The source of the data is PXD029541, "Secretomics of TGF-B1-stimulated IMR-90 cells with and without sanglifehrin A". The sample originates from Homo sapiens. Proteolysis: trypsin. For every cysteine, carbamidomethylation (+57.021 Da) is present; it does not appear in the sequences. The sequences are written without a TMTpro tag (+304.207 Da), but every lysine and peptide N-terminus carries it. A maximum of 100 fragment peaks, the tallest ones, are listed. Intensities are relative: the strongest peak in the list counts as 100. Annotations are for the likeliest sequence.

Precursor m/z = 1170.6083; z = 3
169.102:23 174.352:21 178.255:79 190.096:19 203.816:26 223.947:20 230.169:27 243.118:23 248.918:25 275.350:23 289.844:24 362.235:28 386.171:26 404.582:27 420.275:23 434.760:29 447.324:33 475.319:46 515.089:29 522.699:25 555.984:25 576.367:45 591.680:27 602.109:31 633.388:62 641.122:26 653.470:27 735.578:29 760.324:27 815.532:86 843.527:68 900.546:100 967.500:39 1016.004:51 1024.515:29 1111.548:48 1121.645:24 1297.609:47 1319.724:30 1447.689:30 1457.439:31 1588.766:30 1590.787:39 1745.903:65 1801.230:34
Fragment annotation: none
Call: unknown
Neutral mass: 3508.803 Da